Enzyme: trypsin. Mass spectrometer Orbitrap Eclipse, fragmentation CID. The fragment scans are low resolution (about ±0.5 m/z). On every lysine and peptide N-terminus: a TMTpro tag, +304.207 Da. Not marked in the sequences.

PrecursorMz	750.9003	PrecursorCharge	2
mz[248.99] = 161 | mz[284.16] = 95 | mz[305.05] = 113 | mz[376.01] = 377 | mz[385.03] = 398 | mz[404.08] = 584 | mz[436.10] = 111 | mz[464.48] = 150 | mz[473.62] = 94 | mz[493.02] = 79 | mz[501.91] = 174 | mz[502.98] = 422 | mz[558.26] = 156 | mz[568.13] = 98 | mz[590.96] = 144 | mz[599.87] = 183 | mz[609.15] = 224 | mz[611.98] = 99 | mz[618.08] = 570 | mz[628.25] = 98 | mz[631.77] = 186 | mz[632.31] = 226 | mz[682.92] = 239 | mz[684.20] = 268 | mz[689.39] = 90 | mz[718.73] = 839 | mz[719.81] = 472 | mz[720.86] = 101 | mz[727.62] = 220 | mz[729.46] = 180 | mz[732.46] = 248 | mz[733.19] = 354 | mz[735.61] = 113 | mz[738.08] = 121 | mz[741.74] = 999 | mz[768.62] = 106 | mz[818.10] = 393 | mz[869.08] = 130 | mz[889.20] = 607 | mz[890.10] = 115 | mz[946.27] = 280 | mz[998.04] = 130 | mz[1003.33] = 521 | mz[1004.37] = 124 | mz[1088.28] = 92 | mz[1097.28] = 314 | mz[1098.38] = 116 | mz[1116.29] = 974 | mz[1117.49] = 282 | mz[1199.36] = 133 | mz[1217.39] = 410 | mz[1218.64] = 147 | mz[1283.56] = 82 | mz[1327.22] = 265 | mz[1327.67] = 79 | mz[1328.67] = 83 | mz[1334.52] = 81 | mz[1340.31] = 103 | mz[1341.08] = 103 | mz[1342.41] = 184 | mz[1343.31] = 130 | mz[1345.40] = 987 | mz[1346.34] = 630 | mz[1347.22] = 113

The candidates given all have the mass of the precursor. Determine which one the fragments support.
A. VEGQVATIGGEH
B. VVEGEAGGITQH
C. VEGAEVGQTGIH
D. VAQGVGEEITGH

Selected: B, VVEGEAGGITQH. Tally of matched b and y ions: 5 for A, 18 for B, 6 for C and 3 for D.

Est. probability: 99%
Assigned peaks: 385.03: y3, 611.98: y6, 682.92: y7, 869.08: y9, 998.04: y10, 1097.28: y11, 404.08: b1, 502.98: b2, 632.31: b3, 689.39: b4, 818.10: b5, 889.20: b6, 946.27: b7, 1003.33: b8, 1116.29: b9, 1217.39: b10, 1345.40: b11, 1199.36: b10-H2O, 1327.67: b11-H2O, 376.01: a1, 741.74: p-H2O++, 890.10: b6 M+1, 1004.37: b8 M+1, 1346.34: b11 M+1